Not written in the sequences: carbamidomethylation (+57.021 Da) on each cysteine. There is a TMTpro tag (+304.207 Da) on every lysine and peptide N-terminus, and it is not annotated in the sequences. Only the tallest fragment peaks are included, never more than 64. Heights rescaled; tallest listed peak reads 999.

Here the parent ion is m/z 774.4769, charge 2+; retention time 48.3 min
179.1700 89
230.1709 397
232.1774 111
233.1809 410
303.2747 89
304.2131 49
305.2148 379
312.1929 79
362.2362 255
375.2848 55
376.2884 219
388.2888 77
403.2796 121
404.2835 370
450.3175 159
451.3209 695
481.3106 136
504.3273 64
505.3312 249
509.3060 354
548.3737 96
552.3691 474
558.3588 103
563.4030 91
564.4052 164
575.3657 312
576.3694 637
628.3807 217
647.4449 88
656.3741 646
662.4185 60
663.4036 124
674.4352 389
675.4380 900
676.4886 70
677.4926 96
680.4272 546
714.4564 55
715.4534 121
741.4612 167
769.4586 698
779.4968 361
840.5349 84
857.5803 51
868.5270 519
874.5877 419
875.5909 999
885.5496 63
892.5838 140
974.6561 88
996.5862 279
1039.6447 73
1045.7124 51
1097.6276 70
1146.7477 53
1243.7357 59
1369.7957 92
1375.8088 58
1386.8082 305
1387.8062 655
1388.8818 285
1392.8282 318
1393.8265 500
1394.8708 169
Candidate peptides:
  GFFLVQTK | very strong
Mods: only the fixed ones | Elemental formula: C62[13C]14H120N12[15N]4O17 | Calculated mass: 1546.9368 Da | Precursor error: +1.6 ppm | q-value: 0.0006 | Source protein: Protein XRP2 (RP2, O75695) | Protein positions: 261-268 | Species: Homo sapiens
Fragment matches: 305.2148 cleaved tag, 362.2362 b1, 451.3209 y1, 481.3106 a2, 509.3060 b2, 552.3691 y2, 628.3807 a3, 656.3741 b3, 662.4185 y3-H2O, 663.4036 y3-NH3, 680.4272 y3, 741.4612 a4, 769.4586 b4, 779.4968 y4, 840.5349 a5, 868.5270 b5, 892.5838 y5, 996.5862 b6, 1039.6447 y6, 1097.6276 b7

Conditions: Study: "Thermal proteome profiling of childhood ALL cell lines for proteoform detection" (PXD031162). Derived from Homo sapiens. Sample conditions: material: cells; health: childhood B cell precursor acute lymphoblastic leukemia; extract: soluble protein after heat treatment; fraction: 56. Digestion of the proteins employed trypsin. Setup: Q Exactive HF, HCD.